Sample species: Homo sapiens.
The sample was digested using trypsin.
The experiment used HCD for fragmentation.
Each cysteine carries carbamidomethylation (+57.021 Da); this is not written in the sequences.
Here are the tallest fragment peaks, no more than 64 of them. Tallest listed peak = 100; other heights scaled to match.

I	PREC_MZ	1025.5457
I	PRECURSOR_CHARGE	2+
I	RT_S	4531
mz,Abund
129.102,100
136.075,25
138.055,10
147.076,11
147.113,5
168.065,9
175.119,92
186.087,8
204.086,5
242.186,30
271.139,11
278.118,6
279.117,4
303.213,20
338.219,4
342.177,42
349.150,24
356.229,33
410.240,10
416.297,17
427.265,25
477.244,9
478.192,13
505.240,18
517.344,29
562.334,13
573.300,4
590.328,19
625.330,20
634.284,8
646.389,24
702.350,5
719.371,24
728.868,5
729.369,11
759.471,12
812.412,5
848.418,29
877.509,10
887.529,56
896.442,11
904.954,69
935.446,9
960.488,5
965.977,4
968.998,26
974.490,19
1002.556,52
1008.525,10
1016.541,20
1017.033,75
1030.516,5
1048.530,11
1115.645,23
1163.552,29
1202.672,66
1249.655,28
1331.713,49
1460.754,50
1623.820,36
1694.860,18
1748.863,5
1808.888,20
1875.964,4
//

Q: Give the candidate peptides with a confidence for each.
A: IKNAYEESLDQLETLKR
Confidence: 99%

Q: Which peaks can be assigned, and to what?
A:
- 136.075: imm Y
- 175.119: y1
- 186.087: NA internal
- 242.186: b2
- 303.213: y2
- 338.219: b3-H2O
- 349.150: NAY internal
- 356.229: b3
- 410.240: b4-NH3
- 416.297: y3
- 427.265: b4
- 477.244: KNAY internal
- 478.192: NAYE internal
- 517.344: y4
- 562.334: a5
- 573.300: b5-NH3
- 590.328: b5
- 646.389: y5
- 702.350: b6-NH3
- 719.371: b6
- 759.471: y6
- 812.412: y13++
- 848.418: b7
- 887.529: y7
- 896.442: y15-NH3++
- 904.954: y15++
- 935.446: b8
- 960.488: y16-NH3++
- 968.998: y16++
- 1002.556: y8
- 1016.541: parent-H2O++
- 1017.033: parent-NH3++
- 1030.516: b9-H2O
- 1048.530: b9
- 1115.645: y9
- 1163.552: b10
- 1202.672: y10
- 1331.713: y11
- 1460.754: y12
- 1623.820: y13
- 1694.860: y14
- 1808.888: y15
- 1875.964: b16

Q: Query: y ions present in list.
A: y1, y2, y3, y4, y5, y6, y7, y8, y9, y10, y11, y12, y13, y14, y15 and y16.

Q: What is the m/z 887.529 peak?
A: The peak at m/z 887.529 is assigned to y7, which represents the last 7 residues (QLETLKR), charge 1+.